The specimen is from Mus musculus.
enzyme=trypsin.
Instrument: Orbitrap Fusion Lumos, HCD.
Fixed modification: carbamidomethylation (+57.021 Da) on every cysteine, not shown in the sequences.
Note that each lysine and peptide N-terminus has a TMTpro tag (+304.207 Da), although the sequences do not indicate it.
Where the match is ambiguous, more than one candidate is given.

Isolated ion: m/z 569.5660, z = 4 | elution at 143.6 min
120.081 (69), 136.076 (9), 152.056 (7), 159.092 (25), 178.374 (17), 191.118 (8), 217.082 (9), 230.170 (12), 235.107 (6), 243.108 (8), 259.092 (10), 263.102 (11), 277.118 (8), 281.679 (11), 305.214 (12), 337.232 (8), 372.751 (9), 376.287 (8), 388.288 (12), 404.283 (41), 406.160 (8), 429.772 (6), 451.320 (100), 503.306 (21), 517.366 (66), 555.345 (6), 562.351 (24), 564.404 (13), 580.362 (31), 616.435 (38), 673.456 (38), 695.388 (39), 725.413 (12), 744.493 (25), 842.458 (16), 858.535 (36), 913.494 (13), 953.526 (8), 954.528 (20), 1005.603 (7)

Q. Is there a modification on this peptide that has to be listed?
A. No, there is none to report.

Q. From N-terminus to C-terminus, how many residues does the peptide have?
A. The peptide is 15 residues long.

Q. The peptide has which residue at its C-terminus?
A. Lysine, i.e. K.

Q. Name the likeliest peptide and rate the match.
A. VLVGANFEEVAFDEK [high, 99%]

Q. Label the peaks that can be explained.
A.
  451.320 y1
  580.362 y2
  695.388 y3
  842.458 y4
  913.494 y5
  404.283 b1
  517.366 b2
  616.435 b3
  673.456 b4
  744.493 b5
  858.535 b6
  1005.603 b7
  562.351 y2-H2O
  281.679 y2-H2O++
  376.287 a1
  235.107 FD-CO internal
  243.108 GAN internal
  259.092 EE internal
  263.102 FD internal
  277.118 FE internal
  406.160 FEE internal
  120.081 imm F
  305.214 whole tag

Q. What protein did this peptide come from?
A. Protein disulfide-isomerase (P4hb, P09103), residues 373 to 387.

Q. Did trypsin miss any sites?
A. No site was missed.